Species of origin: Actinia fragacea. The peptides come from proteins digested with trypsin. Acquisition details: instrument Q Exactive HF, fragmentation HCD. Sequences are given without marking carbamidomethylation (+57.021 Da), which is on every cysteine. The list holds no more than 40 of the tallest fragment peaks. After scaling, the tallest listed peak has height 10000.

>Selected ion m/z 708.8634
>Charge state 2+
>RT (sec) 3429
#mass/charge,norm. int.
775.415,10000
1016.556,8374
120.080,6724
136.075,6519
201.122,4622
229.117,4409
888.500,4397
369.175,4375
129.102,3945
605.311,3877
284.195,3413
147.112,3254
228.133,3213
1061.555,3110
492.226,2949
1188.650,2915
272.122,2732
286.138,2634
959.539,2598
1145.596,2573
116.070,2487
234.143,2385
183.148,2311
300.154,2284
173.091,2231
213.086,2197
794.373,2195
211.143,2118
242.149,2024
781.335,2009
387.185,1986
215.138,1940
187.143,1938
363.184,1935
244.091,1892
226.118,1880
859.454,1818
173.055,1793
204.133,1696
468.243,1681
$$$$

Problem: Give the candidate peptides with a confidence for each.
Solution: GDVEGALGILEESK
ID confidence: 0.99

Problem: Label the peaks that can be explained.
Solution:
  129.10 y1-H2O+
  147.11 y1+
  173.06 b2+
  234.14 y2+
  242.15 int. GAL
  272.12 b3+
  284.20 int. LGI
  286.14 int. VEG
  363.18 y3+
  492.23 y4+
  605.31 y5+
  775.42 y7+
  888.50 y8+
  959.54 y9+
  1016.56 y10+
  1145.60 y11+

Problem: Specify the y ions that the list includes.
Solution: y1, y2, y3, y4, y5, y7, y8, y9, y10 and y11.

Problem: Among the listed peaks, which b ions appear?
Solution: b2 and b3.

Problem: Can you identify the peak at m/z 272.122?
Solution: The peak at m/z 272.122 is the ion b3+, which here means the first 3 residues (GDV), charge 1+.